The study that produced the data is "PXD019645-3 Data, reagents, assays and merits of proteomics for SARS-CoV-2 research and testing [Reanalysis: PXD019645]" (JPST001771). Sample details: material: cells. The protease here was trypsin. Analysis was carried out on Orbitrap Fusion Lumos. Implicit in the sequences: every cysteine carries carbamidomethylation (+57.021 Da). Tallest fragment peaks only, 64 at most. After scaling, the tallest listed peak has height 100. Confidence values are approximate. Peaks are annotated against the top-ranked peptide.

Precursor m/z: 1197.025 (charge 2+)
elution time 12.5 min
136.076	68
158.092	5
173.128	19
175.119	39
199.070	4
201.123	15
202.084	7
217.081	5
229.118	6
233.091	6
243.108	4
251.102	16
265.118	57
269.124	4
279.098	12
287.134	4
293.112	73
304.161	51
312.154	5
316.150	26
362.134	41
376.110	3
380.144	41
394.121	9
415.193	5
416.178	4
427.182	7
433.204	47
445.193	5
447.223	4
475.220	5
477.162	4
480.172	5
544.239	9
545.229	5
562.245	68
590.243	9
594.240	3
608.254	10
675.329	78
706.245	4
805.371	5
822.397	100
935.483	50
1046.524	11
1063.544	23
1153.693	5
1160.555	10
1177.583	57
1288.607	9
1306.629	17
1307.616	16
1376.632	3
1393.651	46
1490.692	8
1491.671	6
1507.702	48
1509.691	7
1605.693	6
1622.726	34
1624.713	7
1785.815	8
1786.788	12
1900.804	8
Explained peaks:
175.119	y(1) +R
304.161	y(2) +E
433.204	y(3) +E
562.245	y(4) +E
675.329	y(5) +L
822.397	y(6) +F
935.483	y(7) +L
1063.544	y(8) +Q
1177.583	y(9) +N
1306.629	y(10) +E
1393.651	y(11) +S
1507.702	y(12) +N
1622.726	y(13) +D
1900.804	y(15) +DY
293.112	b(2) +YE
380.144	b(3) +S
608.254	b(5) +LD
158.092	y(1)-17
287.134	y(2)-17
415.193	y(3)-18
416.178	y(3)-17
544.239	y(4)-18
805.371	y(6)-17
1160.555	y(9)-17
1288.607	y(10)-18
1376.632	y(11)-17
1605.693	y(13)-17
362.134	b(3)-18
475.220	b(4)-18
590.243	b(5)-18
265.118	a(2)
173.128	internal-SL-28
199.070	internal-ES-18
201.123	internal-SL
217.081	internal-ES
229.118	internal-LD
243.108	internal-NQ
251.102	internal-DY-28
279.098	internal-DY
316.150	internal-SLD
394.121	internal-DYD
445.193	internal-ESLD
480.172	internal-YDNS
136.076	immonium Y
Proposed peptides:
1. YESLDYDNSENQLFLEEER: 99%
PTMs: none; Elemental formula: C103H149N25O41; Bond coverage: 17 of 18; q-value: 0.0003; Residues the ladder does not order: Y1-E2